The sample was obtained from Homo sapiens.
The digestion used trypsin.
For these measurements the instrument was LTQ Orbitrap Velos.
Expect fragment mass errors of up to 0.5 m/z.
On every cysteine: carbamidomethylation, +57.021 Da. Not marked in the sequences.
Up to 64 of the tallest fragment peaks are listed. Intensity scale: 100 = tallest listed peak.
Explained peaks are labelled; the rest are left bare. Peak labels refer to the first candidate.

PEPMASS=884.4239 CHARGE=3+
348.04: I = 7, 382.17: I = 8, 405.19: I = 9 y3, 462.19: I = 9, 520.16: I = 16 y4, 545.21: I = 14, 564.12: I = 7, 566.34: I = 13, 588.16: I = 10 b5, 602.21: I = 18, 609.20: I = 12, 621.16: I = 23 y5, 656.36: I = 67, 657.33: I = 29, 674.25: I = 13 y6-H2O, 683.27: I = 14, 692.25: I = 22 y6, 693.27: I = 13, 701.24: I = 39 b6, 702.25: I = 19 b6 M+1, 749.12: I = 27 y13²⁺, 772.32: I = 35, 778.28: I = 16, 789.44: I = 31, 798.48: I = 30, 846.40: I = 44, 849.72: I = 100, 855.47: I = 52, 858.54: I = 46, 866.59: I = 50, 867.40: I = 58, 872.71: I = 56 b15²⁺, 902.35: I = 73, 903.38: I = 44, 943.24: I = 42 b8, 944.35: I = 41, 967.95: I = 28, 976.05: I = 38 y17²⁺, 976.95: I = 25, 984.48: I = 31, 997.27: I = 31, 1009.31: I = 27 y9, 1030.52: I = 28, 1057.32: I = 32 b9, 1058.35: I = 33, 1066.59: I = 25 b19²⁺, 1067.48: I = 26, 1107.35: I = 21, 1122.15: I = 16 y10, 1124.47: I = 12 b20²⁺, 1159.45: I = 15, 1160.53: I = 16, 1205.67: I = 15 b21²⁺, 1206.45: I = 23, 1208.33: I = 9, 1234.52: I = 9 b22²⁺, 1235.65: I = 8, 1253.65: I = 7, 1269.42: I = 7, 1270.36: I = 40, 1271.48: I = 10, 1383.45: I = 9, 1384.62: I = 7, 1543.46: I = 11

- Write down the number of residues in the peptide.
  It contains 23 residues.

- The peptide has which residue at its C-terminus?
  Arginine, i.e. R.

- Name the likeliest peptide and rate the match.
  LSEEEILENPDLFLTSEATDYGR[+10.0083] (99%)

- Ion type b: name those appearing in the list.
  b5, b6, b8, b9, b15, b19, b20, b21 and b22.

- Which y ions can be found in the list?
  y3, y4, y5, y6, y9, y10, y13 and y17.

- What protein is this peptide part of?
  Reticulocalbin-2 (RCN2, Q14257), residues 283 to 305.